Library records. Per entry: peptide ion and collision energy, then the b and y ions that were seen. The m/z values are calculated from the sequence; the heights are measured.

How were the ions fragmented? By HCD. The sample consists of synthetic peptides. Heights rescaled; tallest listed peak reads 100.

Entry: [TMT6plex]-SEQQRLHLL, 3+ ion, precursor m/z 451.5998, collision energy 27
132.102 2 y1
245.186 7 y2
429.735 4 b5(2+)
446.245 3 b2
454.277 1 y7(2+)
486.277 8 b6(2+)
554.807 100 b7(2+)
611.349 10 b8(2+)

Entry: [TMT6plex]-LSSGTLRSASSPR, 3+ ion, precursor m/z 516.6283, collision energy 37
175.119 50 y1
272.172 19 y2
343.254 18 b1
359.204 12 y3
380.707 4 y7(2+)
430.286 10 b2
437.249 11 y8(2+)
446.236 35 y4
472.790 33 b7(2+)
487.773 2 y9(2+)
551.825 12 b9(2+)
559.799 9 y11(2+)
574.340 37 b4
595.341 31 b10(2+)
603.315 54 y12(2+)
604.305 100 y6
638.857 89 b11(2+)
675.387 77 b5
687.383 27 b12(2+)
788.472 16 b6

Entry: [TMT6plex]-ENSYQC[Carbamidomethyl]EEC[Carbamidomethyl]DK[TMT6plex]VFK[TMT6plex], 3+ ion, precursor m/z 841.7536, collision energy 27
359.213 10 b1
376.276 13 y1
473.256 7 b2
490.339 100 y4(2+)
523.344 13 y2
547.852 7 y5(2+)
560.288 7 b3
622.413 7 y3
627.868 20 y6(2+)
692.389 17 y7(2+)
756.910 7 y8(2+)
836.926 7 y9(2+)
851.410 7 b5
900.955 7 y10(2+)
951.424 13 b11(2+)
982.487 7 y11(2+)
1000.958 17 b12(2+)
1026.003 7 y12(2+)
1074.493 7 b13(2+)
1083.024 13 y13(2+)
1269.526 3 b8
1544.583 7 b10

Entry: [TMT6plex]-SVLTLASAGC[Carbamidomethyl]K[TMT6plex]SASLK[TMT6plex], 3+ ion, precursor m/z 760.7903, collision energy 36
317.202 35 b1
376.276 100 y1
416.271 35 b2
489.360 65 y2
529.355 35 b3
546.363 10 y6(2+)
576.392 15 y3
626.378 10 y7(2+)
630.402 30 b4
647.429 10 y4
654.889 25 y8(2+)
690.408 25 y9(2+)
733.924 25 y10(2+)
743.486 20 b5
769.442 40 y11(2+)
773.955 15 b11(2+)
814.524 25 b6
817.471 20 b12(2+)
825.984 25 y12(2+)
852.990 10 b13(2+)
876.508 35 y13(2+)
896.506 15 b14(2+)
901.556 15 b7
933.050 20 y14(2+)
953.048 10 b15(2+)
982.584 20 y15(2+)
1029.614 15 b9
1308.771 10 y8
1466.840 5 y10